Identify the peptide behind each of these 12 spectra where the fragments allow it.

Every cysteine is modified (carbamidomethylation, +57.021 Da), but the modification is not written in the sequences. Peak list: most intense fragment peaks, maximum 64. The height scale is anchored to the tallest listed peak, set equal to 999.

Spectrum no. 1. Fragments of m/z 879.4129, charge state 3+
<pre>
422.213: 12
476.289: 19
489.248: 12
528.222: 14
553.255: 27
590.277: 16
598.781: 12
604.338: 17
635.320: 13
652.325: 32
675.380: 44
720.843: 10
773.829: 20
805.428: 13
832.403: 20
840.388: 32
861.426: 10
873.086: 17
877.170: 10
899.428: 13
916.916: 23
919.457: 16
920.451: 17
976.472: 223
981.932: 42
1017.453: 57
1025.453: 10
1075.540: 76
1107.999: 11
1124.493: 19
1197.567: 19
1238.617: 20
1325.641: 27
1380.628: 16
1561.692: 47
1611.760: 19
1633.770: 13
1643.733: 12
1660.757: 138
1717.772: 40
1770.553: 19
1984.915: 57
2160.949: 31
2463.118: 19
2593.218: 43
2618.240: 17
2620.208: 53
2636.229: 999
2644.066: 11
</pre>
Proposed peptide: HQGVMVGMGQK(+56.03)DCYVGDEAQSKR (20%); or HQGVMVGMGQKDCYVGDEAQSK(+56.03)R (15%); or other (65%)
Matched peaks, taking the likeliest candidate: y13 1611.760 | y17 1984.915 | y19^2 1107.999 | b4 422.213 | b5 553.255 | b6 652.325 | b8 840.388 | b10 1025.453

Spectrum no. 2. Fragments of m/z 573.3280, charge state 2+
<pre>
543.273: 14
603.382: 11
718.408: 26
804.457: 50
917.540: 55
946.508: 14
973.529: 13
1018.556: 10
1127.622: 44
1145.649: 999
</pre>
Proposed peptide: KADIDLTK(+86.04)R (40%); or other (60%)
Matched peaks: y4 603.382 | y5 718.408 | y7 946.508 | b5 543.273 | parent 1145.649

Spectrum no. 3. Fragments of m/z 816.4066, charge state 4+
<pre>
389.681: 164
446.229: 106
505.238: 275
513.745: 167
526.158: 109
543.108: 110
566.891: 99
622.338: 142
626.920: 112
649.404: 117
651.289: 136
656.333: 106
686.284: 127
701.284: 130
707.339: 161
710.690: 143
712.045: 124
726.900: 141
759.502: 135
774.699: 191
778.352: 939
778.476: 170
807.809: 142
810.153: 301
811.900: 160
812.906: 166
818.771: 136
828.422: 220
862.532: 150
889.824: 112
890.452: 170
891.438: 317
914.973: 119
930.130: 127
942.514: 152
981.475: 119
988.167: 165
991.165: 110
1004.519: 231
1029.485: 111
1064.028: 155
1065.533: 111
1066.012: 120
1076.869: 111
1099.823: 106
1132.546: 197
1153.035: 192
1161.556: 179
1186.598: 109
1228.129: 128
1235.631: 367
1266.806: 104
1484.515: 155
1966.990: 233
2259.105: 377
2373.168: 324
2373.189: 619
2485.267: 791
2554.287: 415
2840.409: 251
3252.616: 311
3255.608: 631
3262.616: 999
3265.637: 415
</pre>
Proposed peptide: no reliable match

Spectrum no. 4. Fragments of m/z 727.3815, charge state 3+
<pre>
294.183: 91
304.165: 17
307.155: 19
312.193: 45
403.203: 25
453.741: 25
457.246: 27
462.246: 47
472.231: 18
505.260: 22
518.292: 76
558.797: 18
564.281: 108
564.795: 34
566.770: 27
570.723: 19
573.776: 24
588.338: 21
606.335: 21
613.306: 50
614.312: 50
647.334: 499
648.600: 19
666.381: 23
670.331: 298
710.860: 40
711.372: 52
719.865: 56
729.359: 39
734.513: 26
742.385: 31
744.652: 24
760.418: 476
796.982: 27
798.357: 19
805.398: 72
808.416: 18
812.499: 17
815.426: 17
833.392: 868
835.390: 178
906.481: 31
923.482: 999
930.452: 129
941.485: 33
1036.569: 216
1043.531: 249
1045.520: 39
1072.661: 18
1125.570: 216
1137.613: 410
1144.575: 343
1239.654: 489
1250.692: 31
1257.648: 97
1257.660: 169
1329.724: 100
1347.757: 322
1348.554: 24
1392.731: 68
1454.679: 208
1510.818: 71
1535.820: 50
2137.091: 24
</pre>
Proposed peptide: HSQFIGYPITLYLEK(+86.04)ER (90%)
Mass error: -4.0 ppm | Explained intensity: 79% | Backbone bonds with an ion: 11 of 16 | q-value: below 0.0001
Matched peaks: y2 304.165 | y3 518.292 | y4 647.334 | y5 760.418 | y6 923.482 | y6^2 462.246 | y7 1036.569 | y8 1137.613 | y9 1250.692 | y10 1347.757 | y11 1510.818 | b5 613.306 | b5^2 307.155 | b6 670.331 | b7 833.392 | b8 930.452 | b9 1043.531 | b10 1144.575 | b11 1257.660 | b12^2 710.860 | y10-H2O 1329.724 | b10-NH3^2 564.281 | b11-H2O 1239.654 | a7 805.398 | PIT-H2O internal 294.183 | PIT internal 312.193 | PITLY internal 588.338

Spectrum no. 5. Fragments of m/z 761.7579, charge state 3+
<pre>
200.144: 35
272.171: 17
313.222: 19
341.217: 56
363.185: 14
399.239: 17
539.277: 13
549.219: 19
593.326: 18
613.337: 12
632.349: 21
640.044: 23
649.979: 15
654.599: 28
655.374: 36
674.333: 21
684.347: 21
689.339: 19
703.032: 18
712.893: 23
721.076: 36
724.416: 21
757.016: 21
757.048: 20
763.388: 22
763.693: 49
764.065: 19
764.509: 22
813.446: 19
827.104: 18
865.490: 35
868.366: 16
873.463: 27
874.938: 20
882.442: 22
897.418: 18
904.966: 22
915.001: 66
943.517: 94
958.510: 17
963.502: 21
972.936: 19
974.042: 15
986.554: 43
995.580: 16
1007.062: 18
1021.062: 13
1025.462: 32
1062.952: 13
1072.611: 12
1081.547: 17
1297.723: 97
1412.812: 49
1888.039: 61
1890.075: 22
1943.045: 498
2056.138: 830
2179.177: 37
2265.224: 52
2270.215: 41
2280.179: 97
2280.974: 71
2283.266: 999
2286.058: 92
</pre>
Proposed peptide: NILGGTVFREPIICK(+86.04)NIPR (25%); or other (75%)
Matched peaks: y2 272.171 | y6 873.463 | y7 986.554 | y14^2 915.001 | y15^2 943.517 | y16 1943.045 | y17 2056.138 | b3 341.217 | b7 655.374 | b12 1297.723 | y16-NH3^2 963.502 | b6-NH3 539.277 | a3 313.222 | parent 2283.266

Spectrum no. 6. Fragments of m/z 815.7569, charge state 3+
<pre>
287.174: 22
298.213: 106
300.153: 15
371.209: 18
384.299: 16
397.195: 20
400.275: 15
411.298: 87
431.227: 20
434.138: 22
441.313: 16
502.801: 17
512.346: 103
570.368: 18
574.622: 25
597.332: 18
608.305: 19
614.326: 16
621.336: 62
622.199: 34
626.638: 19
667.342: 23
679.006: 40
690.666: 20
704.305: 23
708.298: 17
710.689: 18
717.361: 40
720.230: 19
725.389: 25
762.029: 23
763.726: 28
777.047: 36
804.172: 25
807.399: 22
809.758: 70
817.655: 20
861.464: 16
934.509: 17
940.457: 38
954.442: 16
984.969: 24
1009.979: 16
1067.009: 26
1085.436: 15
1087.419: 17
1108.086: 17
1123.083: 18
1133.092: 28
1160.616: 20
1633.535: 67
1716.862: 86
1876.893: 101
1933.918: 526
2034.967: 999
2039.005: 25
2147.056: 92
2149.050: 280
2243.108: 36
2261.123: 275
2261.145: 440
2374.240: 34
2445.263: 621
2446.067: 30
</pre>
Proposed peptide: AILITGCDSGFGFSLAK(+86.04)HLHSK (30%); or other (70%)
Matched peaks: y3 371.209 | y5 621.336 | y15 1716.862 | y16 1876.893 | y17 1933.918 | y18 2034.967 | y20 2261.145 | y21 2374.240 | b3 298.213 | b4 411.298 | b5 512.346 | y20-H2O 2243.108 | parent-H2O^3 809.758 | parent 2445.263

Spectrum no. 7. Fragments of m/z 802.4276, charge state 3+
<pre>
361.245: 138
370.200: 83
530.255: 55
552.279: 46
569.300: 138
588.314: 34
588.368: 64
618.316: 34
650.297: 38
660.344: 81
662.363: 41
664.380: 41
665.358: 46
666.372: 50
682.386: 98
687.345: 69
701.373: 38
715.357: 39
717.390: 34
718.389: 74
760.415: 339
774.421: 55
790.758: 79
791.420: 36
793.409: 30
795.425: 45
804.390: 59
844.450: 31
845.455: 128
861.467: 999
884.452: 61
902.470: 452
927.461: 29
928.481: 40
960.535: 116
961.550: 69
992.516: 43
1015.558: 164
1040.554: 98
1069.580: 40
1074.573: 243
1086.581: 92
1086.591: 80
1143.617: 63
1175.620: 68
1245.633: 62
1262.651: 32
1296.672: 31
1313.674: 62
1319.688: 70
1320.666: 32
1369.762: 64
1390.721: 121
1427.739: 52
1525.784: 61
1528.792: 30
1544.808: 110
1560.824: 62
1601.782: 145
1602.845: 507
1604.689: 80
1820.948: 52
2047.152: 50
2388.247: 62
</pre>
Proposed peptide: QAGIAQLYGIAGSTNVTGDQVK(+86.04)K (90%)
Mass error: +0.5 ppm | Explained intensity: 64% | Backbone bonds with an ion: 14 of 22 | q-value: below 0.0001
Matched peaks: y2 361.245 | y4 588.368 | y6 760.415 | y7 861.467 | y8 960.535 | y9 1074.573 | y10 1175.620 | y10^2 588.314 | y11 1262.651 | y12 1319.688 | y12^2 660.344 | y13 1390.721 | y15 1560.824 | b6 569.300 | b7 682.386 | b8 845.455 | b9 902.470 | b10 1015.558 | b11 1086.591 | b12 1143.617 | b16 1544.808 | y7-NH3 844.450 | y11-NH3 1245.633 | y13-NH3^2 687.345 | b6-NH3 552.279 | b7-H2O 664.380 | b7-NH3 665.358 | b9-H2O 884.452 | b11-NH3 1069.580 | b14-H2O 1313.674 | b15-H2O 1427.739

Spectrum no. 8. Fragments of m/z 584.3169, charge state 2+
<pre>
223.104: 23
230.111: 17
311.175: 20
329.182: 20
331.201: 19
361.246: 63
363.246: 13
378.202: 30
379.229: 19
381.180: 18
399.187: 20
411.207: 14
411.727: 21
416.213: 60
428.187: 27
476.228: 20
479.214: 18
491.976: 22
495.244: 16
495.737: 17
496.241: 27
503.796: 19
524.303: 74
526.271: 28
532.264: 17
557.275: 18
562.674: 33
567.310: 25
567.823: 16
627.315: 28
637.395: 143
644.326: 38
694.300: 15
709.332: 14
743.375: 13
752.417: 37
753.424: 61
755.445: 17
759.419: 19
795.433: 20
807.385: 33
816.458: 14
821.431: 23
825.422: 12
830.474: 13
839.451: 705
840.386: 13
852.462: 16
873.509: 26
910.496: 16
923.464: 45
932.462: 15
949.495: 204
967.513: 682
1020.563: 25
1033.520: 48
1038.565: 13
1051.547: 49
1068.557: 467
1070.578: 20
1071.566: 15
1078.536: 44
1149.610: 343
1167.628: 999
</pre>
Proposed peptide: VTQSDLYK(+86.04)K (80%); or VTQSDLYKK(+86.04) (10%)
Matched peaks, taking the likeliest candidate: y2 361.246 | y3 524.303 | y4 637.395 | y5 752.417 | y6 839.451 | y7 967.513 | y8 1068.557 | b3 329.182 | b4 416.213 | b6 644.326 | b7 807.385 | y6-H2O 821.431 | y7-H2O 949.495 | y8-NH3 1051.547 | y8-NH3^2 526.271 | b3-H2O 311.175 | b4-NH3 399.187 | parent 1167.628 | YK(+86.04) internal 378.202 | SDLY internal 479.214

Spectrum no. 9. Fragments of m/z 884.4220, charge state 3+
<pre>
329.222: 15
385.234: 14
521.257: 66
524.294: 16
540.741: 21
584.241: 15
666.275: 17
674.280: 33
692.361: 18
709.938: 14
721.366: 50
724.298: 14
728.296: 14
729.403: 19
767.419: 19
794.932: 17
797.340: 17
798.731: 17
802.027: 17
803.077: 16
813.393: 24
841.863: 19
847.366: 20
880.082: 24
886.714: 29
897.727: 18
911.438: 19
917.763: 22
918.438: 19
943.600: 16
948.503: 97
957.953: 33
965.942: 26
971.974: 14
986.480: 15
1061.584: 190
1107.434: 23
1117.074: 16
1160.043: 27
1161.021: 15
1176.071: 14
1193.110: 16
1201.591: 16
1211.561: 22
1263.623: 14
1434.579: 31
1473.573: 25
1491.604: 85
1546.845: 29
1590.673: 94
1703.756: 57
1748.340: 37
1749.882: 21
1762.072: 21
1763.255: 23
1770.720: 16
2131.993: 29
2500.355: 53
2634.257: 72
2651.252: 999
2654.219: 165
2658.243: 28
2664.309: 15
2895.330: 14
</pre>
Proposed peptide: EGNDLYHEM(+15.99)IESGVINLK(+72.02)DATSK (40%); or other (60%)
Matched peaks: y5 521.257 | y6 721.366 | y8 948.503 | y9 1061.584 | y14 1546.845 | y20^2 1176.071 | b11^2 674.280 | b12 1434.579 | b13 1491.604 | b14 1590.673 | b15 1703.756 | b17^2 965.942 | y17-NH3^2 971.974 | parent 2651.252

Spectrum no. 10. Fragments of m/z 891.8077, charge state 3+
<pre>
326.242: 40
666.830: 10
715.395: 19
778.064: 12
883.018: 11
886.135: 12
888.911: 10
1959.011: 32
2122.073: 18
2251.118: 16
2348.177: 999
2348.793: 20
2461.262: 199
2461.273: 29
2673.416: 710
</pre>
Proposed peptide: VLLPEYGGTK(+86.04)VVLDDKDYFLFR (20%); or VLLPEYGGTKVVLDDK(+86.04)DYFLFR (10%); or other (70%)
Matched peaks, taking the likeliest candidate: y16 1959.011 | y17 2122.073 | y18 2251.118 | y19 2348.177 | y20 2461.262 | b3 326.242 | b6 715.395 | parent-NH3^3 886.135 | parent 2673.416

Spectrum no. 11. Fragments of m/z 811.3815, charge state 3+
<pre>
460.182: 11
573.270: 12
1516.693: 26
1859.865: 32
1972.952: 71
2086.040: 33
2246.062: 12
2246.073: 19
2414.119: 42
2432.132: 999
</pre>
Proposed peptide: DACIIEK(+86.04)GEEHCGHLIEAHK (35%); or other (65%)
Matched peaks: y13 1516.693 | y15 1859.865 | y16 1972.952 | y17 2086.040 | y18 2246.073 | b4 460.182 | b5 573.270 | parent 2432.132

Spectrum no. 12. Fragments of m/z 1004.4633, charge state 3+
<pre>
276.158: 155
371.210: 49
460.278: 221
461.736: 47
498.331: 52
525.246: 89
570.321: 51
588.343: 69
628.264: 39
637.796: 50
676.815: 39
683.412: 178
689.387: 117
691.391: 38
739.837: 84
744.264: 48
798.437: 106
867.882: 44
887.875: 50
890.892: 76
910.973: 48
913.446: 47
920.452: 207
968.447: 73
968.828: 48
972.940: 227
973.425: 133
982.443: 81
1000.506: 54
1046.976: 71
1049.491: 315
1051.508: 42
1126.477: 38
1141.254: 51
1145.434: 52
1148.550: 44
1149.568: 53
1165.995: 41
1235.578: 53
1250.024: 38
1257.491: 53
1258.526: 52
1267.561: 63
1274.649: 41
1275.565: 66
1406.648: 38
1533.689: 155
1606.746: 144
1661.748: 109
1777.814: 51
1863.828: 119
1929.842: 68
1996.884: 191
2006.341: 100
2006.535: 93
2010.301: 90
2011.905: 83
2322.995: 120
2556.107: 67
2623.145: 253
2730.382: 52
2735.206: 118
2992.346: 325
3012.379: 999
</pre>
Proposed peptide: AVIK(+86.04)NADMSEEMQQDSVECATQALEK (85%); or other (15%)
Mass error: +3.7 ppm | Explained intensity: 47% | Backbone bonds with an ion: 17 of 25 | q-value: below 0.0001
Matched peaks: y2 276.158 | y4 460.278 | y5 588.343 | y6 689.387 | y8 920.452 | y9 1049.491 | y9^2 525.246 | y10 1148.550 | y11 1235.578 | y13^2 739.837 | y14 1606.746 | b4 498.331 | b6 683.412 | b7 798.437 | b11^2 637.796 | b13 1533.689 | b14 1661.748 | b16 1863.828 | b19^2 1126.477 | b20 2322.995 | b23 2623.145 | y5-H2O 570.321 | b17-H2O^2 972.940 | b17-NH3^2 973.425 | b22-H2O^2 1267.561

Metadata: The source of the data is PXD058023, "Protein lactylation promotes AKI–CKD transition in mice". The material is from Mus musculus. The digest was prepared with trypsin. The experiment used timsTOF Pro as its mass spectrometer. Processing: isotope clusters collapsed and converted to charge 1; other peaks left as measured.